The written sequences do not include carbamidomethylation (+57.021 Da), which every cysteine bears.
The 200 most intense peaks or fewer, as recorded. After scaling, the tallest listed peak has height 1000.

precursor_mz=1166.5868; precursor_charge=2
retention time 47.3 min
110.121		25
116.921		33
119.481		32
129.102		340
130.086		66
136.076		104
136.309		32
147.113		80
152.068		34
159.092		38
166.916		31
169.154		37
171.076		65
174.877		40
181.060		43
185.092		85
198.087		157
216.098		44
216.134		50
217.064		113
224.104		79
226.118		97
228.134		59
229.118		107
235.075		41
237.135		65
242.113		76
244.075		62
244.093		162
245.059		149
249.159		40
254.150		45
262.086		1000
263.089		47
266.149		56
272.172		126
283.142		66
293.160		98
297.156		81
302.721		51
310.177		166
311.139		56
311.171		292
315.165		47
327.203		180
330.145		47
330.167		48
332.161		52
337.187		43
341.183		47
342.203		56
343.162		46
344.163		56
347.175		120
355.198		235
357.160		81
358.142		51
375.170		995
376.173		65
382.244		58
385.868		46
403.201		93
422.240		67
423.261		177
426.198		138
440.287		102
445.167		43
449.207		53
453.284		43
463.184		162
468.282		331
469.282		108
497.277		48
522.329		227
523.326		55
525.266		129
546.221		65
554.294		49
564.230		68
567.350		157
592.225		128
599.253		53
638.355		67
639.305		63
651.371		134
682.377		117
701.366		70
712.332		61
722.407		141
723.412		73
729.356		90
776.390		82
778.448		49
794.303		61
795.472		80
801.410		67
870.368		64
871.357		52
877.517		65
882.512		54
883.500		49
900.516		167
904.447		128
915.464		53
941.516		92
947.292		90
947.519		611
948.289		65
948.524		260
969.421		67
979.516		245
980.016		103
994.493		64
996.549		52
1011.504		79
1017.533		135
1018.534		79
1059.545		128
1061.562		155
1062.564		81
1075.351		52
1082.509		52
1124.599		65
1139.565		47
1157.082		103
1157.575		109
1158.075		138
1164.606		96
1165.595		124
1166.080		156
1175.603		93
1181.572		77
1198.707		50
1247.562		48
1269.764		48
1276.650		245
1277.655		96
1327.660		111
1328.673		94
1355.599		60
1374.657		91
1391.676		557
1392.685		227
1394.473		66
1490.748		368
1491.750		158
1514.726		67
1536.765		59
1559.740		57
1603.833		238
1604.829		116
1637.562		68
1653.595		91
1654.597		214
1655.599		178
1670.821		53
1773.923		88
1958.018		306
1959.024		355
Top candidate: M[+15.9949]NLPSGLLVDTNNPQAEVLYK
How sure: 90%
Calculated monoisotopic mass: 2331.1780 Da | Explained intensity: 62% | Bonds covered: 16 of 20 | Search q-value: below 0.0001
Fragment ions: y1-H2O 129.102, y1-NH3 130.086, imm. Y 136.076, y1 147.113, PS internal 185.092, b2-CH4SO 198.087, TN internal 216.098, PSG-H2O internal 224.104, PQ internal 226.118, NL internal 228.134, EV internal 229.118, PSG internal 242.113, b2-H2O 244.075, b2-NH3 245.059, b2 262.086, b2 isotope 263.089, PQA internal 297.156, y2 310.177, b3-CH4SO 311.171, EVL internal 342.203, a3 347.175, LPSG internal 355.198, b3-H2O 357.160, b3-NH3 358.142, b3 375.170, b3 isotope 376.173, y3 423.261, PQAE internal 426.198, DTNN internal 445.167, PSGLL internal 468.282, PSGLL internal isotope 469.282, y4 522.329, PQAEV internal 525.266, PSGLLV internal 567.350, b6-NH3 599.253, PQAEVL internal 638.355, y5 651.371, a7 701.366, b7-NH3 712.332, y6 722.407, y6 isotope 723.412, b7 729.356, b8-CH4SO 778.448, b9-CH4SO 877.517, b9 941.516, y8 947.519, y8 isotope 948.524, y18 2+ 979.516, y18 2+ isotope 980.016, y9 1061.562, y9 isotope 1062.564, y10 1175.603, y11 1276.650, y11 isotope 1277.655, y12-NH3 1374.657, y12 1391.676, y12 isotope 1392.685, y13 1490.748, y13 isotope 1491.750, y14 1603.833, y14 isotope 1604.829, y16 1773.923, y18 1958.018, b19-CH4SO 1959.024

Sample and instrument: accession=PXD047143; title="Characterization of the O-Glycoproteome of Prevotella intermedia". Organism of origin: Prevotella intermedia ATCC 25611 = DSM 20706. Recorded for this sample: strain: ATCC 25611. The digestion used trypsin. Acquired on Orbitrap Fusion Lumos.